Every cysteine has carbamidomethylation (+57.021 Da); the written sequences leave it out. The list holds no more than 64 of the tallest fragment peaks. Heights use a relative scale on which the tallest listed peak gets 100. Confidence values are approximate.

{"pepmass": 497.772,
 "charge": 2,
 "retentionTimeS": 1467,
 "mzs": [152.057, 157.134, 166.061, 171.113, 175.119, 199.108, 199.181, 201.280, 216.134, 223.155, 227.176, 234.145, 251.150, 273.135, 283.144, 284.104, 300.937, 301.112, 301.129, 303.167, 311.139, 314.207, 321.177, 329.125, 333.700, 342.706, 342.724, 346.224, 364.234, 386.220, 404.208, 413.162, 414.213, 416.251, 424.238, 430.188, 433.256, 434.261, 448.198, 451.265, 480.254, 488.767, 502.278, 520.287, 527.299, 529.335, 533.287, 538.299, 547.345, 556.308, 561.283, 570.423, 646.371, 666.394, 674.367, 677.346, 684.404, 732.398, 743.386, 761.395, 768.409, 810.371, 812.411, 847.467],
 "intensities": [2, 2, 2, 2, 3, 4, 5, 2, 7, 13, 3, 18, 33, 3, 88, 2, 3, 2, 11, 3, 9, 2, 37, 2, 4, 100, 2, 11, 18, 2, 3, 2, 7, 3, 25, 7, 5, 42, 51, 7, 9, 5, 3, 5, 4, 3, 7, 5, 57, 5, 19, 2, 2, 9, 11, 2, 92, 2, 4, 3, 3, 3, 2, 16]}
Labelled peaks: 234.15 = y2 +SK | 321.18 = y3 +S | 434.26 = y4 +I | 547.35 = y5 +L | 684.40 = y6 +H | 342.71 = y6++ | 847.47 = y7 +Y | 424.24 = y7++ | 311.14 = b2 +FY | 448.20 = b3 +H | 561.28 = b4 +L | 674.37 = b5 +I | 761.40 = b6 +S | 216.13 = y2-H2O | 303.17 = y3-H2O | 416.25 = y4-H2O | 529.34 = y5-H2O | 666.39 = y6-H2O | 333.70 = y6-H2O++ | 430.19 = b3-H2O | 743.39 = b6-H2O | 283.14 = a2 | 533.29 = a4 | 646.37 = a5 | 488.77 = precursor-H2O++ | 199.18 = int(LI-CO) | 223.16 = int(HL-CO) | 227.18 = int(LI) | 251.15 = int(HL) | 273.14 = int(YH-CO) | 301.13 = int(YH) | 314.21 = int(LIS) | 364.23 = int(HLI) | 414.21 = int(YHL) | 451.27 = int(HLIS) | 527.30 = int(YHLI)
Best match: FYHLISSK
Confidence: high
Intensity explained: 89% | Order taken from the database: S7-K8

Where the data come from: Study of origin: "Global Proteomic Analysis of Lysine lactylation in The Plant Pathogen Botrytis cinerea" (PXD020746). Sample conditions: organism: Botrytis cinerea; strain: B05.10; material: mycelium; genotype: wild type; medium: YEPD; extract: anti-lactyllysine enriched tryptic peptides. Proteolysis: trypsin. MS2 spectra: HCD, acquired on Q Exactive HF.